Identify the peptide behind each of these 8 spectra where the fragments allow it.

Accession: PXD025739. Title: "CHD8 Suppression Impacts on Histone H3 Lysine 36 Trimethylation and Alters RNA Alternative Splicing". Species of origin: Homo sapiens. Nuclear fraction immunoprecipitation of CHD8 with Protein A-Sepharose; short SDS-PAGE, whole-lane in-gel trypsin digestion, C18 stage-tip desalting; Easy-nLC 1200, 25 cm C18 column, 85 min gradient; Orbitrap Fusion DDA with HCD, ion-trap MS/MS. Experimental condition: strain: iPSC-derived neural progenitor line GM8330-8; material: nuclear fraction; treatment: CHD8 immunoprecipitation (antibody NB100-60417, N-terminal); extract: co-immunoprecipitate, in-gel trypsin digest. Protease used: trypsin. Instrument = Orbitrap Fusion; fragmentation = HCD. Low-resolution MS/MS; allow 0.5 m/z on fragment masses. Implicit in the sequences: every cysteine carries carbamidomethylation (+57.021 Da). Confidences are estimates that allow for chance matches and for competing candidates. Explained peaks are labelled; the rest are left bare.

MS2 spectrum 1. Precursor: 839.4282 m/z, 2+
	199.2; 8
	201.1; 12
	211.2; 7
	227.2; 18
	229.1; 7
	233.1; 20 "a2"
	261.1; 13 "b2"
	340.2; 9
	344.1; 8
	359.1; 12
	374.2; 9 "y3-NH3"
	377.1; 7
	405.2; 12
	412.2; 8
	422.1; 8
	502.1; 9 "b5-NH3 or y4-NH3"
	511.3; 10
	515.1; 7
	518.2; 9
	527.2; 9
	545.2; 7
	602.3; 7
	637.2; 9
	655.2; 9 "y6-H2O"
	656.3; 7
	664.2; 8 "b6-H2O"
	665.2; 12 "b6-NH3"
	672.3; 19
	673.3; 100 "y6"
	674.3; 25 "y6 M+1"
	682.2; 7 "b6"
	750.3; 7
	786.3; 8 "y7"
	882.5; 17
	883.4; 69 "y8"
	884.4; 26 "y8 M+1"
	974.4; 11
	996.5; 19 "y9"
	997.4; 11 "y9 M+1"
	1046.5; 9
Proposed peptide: FLSNGYIPIPGQQ[+0.9840]DK
Reliability: low
Also possible: FLSNGYIPIPGQ[+0.9840]QDK (very low)
The fragments leave the site open.

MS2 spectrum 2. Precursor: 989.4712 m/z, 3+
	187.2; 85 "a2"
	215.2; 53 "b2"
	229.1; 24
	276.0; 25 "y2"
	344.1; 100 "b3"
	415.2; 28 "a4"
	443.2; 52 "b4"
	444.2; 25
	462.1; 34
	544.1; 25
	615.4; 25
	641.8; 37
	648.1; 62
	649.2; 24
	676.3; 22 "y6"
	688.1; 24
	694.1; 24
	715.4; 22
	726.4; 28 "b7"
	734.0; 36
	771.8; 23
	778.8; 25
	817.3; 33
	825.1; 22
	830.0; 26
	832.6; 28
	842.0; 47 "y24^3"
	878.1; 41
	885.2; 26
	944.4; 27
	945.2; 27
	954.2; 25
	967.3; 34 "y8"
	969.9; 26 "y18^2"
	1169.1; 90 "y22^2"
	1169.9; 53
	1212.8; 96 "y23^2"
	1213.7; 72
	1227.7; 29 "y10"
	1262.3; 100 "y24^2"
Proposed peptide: TLEVVSPSQSVTGSAGHTPYYQSPTDEK selected as M+1
Reliability: medium
Also possible: TLEVVSPSQ[+0.9840]SVTGSAGHTPYYQSPTDEK (very low)
Deamidation and a 13C precursor both add about 1 Da.

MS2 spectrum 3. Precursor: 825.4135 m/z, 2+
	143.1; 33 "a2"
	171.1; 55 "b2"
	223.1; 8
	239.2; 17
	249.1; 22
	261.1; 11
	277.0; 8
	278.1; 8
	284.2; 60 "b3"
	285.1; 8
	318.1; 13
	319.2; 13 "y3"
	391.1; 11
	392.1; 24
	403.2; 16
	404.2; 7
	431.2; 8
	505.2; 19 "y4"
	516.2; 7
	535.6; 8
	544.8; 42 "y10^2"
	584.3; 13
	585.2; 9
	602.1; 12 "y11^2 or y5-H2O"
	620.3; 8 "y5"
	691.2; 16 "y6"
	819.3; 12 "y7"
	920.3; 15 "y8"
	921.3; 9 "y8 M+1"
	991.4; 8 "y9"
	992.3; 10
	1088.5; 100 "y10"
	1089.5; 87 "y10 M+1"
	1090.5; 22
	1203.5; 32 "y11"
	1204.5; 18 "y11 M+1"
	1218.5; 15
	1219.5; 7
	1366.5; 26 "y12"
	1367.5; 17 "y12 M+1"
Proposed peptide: AVIYN[+0.9840]PATQADWTAK
Reliability: high
Calculated monoisotopic mass: 1648.8097 Da | Precursor mass error: +1.7 ppm | Bonds covered: 11 of 14

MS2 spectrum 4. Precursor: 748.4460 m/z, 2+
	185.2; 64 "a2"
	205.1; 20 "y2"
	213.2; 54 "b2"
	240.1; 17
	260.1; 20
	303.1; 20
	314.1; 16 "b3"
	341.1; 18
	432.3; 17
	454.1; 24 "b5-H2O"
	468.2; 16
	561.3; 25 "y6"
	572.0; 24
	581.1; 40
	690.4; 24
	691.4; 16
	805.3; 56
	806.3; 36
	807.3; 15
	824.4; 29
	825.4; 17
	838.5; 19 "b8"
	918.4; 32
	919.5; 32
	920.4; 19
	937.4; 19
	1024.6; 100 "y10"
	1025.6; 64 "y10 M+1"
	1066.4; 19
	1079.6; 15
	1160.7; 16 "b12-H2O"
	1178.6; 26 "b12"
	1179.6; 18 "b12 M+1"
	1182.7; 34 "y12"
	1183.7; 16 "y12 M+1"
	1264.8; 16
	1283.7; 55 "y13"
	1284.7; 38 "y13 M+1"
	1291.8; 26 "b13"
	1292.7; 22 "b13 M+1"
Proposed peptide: VLTGTPLRPGVSIVS
Reliability: high
Calculated monoisotopic mass: 1494.8770 Da | Precursor mass error: +0.3 ppm | Bonds covered: 7 of 14

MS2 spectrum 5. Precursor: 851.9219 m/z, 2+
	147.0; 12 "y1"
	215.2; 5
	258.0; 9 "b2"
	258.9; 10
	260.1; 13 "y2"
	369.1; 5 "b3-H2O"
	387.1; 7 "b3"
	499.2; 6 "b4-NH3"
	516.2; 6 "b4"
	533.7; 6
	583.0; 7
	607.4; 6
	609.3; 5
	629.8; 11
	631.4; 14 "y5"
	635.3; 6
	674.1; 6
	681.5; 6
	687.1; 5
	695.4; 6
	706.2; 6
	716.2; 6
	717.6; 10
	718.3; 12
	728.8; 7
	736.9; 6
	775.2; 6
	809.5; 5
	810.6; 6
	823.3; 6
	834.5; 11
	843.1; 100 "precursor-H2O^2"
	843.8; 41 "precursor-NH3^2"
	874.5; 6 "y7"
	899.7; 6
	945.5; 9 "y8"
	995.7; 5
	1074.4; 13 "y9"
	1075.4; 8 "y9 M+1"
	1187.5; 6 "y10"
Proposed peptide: QEEELQ[+0.9840]AKDEELLK
Reliability: high
Calculated monoisotopic mass: 1701.8309 Da | Precursor mass error: -1.0 ppm | Bonds covered: 9 of 13

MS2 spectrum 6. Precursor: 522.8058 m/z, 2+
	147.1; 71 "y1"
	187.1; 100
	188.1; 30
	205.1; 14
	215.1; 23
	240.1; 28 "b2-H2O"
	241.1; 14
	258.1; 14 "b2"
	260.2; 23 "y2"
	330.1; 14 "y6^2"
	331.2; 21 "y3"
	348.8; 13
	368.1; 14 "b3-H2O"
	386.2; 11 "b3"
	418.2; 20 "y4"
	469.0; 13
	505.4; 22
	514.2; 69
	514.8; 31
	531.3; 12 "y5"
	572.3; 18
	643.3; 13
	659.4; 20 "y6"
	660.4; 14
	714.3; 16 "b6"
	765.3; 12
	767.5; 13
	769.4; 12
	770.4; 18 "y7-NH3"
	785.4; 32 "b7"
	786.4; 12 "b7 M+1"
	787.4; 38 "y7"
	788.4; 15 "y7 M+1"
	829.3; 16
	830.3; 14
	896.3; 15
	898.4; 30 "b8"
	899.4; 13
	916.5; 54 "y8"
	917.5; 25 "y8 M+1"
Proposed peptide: KQ[+0.9840]QQLSALK
Reliability: high
Calculated monoisotopic mass: 1043.5975 Da | Precursor mass error: -0.4 ppm | Bonds covered: 8 of 8

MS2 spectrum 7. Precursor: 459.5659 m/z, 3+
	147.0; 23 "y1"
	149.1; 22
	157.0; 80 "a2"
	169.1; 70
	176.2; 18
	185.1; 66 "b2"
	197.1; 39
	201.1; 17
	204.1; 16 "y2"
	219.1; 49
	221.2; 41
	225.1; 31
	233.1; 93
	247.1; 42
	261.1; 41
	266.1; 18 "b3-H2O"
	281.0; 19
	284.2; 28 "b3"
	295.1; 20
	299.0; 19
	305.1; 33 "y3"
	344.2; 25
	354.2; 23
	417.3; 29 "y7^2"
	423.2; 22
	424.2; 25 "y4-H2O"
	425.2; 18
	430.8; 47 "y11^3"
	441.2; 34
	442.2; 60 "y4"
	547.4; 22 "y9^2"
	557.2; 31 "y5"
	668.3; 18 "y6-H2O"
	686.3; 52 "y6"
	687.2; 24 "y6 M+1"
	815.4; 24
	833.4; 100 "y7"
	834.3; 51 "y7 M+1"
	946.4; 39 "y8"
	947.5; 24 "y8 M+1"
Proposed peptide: SPVFLFEDHTGK
Reliability: high
Calculated monoisotopic mass: 1375.6772 Da | Precursor mass error: -1.0 ppm | Bonds covered: 11 of 11

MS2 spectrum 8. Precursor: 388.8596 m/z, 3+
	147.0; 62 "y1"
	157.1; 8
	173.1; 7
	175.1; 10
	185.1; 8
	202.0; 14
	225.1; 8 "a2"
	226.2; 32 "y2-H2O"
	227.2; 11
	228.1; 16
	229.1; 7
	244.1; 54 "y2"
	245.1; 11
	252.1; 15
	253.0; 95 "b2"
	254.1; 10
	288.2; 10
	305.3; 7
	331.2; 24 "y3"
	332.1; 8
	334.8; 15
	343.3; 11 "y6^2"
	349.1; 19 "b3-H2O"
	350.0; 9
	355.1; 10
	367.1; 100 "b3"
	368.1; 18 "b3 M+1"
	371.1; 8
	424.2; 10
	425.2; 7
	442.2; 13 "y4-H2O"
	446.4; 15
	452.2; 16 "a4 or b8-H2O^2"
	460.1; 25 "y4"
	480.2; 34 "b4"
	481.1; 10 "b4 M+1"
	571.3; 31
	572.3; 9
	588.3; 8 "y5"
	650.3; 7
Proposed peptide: DHNIPQESPK
Reliability: high
Calculated monoisotopic mass: 1163.5571 Da | Precursor mass error: -0.1 ppm | Bonds covered: 8 of 9